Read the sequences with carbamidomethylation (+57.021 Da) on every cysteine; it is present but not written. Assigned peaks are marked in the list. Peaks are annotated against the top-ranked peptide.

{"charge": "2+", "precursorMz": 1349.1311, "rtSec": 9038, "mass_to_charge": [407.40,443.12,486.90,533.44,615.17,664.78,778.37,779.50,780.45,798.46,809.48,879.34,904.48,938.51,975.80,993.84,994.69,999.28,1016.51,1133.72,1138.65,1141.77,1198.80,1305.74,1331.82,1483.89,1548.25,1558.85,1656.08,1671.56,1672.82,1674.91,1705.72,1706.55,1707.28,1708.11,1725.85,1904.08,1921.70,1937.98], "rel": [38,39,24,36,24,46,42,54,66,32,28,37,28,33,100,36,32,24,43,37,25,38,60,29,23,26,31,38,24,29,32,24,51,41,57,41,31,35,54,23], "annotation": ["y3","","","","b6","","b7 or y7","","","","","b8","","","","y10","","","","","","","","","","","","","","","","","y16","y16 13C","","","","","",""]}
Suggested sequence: (pyro)-QVSGMEYTLCNSFGFGGTNGSLIFK
Certainty: probable, 90%
Molecular formula: C120H177N29O38S2
Calculated mass: 2696.2251 Da
Matched intensity: 18%
Bonds covered: 5 of 24
Organism: Escherichia coli

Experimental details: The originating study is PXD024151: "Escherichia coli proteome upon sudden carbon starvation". Taxonomy: Escherichia coli. The study compares the proteome of Escherichia coli in exponential growth in LB with cells that were suddenly shifted to carbon-free M9 salts for 4 hours. Each condition has two biological replicates, analysed label-free. Conditions of this sample: material: cells. Peptides were produced with trypsin as the protease. The measurements used LTQ Orbitrap Elite as the mass spectrometer and CID for fragmentation. MS2 resolution: low (0.5 m/z tolerance).